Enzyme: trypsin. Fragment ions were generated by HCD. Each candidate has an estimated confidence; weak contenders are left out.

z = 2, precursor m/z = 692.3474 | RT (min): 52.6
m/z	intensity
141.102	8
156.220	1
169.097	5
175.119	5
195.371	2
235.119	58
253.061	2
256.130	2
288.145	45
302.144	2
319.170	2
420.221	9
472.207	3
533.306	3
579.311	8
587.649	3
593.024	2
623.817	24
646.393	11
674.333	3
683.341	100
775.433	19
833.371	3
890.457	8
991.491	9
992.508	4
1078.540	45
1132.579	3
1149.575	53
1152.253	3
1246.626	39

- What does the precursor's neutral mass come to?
  1382.680 Da. Working: subtract the proton mass 1.00728 from the m/z, then multiply by 2.

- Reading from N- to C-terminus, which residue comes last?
  The residue is arginine (R).

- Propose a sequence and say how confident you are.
  HPASTDELITGSR (secure)

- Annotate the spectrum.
  175.119 [y1] | 319.170 [y3] | 420.221 [y4] | 533.306 [y5] | 646.393 [y6] | 775.433 [y7] | 890.457 [y8] | 991.491 [y9] | 1078.540 [y10] | 1149.575 [y11] | 1246.626 [y12] | 623.817 [y12++] | 235.119 [b2] | 302.144 [y3-NH3] | 288.145 [b3-H2O] | 833.371 [b8-H2O] | 683.341 [parent-H2O++] | 141.102 [int(PA-CO)] | 169.097 [int(PA)] | 256.130 [int(PAS)] | 472.207 [int(PASTD)]

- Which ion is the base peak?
  Ion: parent-H2O++. m/z: 683.341. Corresponds to the whole peptide after loss of water.